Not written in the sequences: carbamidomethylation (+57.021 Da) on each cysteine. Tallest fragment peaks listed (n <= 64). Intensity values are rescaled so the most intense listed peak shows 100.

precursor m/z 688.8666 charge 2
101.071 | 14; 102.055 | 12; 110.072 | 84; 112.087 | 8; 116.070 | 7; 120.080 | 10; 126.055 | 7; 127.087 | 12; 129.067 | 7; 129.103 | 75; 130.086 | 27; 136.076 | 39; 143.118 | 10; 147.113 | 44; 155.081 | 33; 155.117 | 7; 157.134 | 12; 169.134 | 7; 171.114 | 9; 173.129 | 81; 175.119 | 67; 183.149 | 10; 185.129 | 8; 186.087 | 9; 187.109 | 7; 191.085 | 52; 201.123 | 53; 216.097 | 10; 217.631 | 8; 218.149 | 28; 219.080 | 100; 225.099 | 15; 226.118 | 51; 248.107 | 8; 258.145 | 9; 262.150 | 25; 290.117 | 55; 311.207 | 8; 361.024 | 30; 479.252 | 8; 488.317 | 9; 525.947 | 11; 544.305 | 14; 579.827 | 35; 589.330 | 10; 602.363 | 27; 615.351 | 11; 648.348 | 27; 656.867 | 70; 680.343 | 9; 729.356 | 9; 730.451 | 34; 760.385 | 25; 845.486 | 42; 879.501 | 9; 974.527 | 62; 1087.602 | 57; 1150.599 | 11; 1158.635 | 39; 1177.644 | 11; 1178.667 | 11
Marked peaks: 102.055 = E immonium, 112.087 = R-NH3 immonium, 155.081 = b2-CH4SO, 175.119 = y1, 191.085 = a2, 219.080 = b2, 226.118 = b3-CH4SO, 290.117 = b3, 479.252 = y8-NH3++, 488.317 = y4, 544.305 = y9++, 579.827 = y10++, 602.363 = y5, 615.351 = y11++, 656.867 = parent-CH4SO++, 680.343 = parent-NH3++, 730.451 = y6, 845.486 = y7, 974.527 = y8, 1087.602 = y9, 1158.635 = y10
Interpretation: M(+15.99)AALEDKNSLLR (prob. 99%)
Formula: C57H101N17O20S | Calculated mass: 1375.7130 Da | Matched intensity: 50% | Bond coverage: 9 of 11 | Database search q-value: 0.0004 | Protein match: Liprin-alpha-1 (PPFIA1, Q13136) | Location: 470-481 | Protein's organism: Homo sapiens | Measured neutral mass: 1375.719 Da | Order not shown by the fragments: S9-L11

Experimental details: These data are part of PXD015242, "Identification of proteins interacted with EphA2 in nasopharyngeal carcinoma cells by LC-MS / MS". The specimen is from Homo sapiens. Digested with trypsin. Spectra were acquired by HCD fragmentation; the instrument was Q Exactive.